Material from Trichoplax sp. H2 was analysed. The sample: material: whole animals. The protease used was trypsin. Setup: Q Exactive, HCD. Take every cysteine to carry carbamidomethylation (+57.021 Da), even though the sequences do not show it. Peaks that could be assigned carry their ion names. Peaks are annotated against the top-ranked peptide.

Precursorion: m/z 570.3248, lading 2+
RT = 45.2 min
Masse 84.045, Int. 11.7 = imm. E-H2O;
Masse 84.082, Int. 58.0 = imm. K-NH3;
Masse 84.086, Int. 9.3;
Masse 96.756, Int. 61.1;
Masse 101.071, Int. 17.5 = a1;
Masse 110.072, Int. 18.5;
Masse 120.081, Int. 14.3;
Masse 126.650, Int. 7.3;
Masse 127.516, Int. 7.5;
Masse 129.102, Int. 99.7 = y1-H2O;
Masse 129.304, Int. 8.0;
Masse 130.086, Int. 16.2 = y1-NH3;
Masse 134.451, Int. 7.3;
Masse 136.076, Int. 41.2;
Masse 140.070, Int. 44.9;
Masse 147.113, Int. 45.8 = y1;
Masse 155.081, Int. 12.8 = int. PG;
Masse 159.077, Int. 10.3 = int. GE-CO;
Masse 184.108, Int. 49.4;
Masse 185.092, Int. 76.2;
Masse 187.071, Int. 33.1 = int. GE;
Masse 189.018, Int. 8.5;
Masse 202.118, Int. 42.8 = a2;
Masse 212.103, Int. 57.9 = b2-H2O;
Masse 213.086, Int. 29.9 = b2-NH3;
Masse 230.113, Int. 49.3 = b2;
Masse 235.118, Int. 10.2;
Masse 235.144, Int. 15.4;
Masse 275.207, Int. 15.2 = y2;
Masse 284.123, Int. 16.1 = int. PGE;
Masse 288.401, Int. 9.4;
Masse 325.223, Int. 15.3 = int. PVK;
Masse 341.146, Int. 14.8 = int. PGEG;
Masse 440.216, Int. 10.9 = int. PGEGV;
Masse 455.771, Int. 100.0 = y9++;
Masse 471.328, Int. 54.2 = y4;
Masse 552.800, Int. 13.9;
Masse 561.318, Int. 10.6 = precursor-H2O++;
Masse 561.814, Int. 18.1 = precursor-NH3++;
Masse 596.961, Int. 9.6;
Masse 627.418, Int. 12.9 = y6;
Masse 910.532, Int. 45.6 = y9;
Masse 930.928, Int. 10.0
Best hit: QTPGEGVPVKK
Confidence: 98%
Matched intensity: 65%; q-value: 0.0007; Protein match: Succinate--CoA ligase [GDP-forming] subunit beta, mitochondrial (TRIADDRAFT_55336, B3RUL6); Residues: 125-135; Measured neutral mass: 1138.635 Da; Residues the ladder does not order: Q1-T2, P3-E5, G6-V7, P8-V9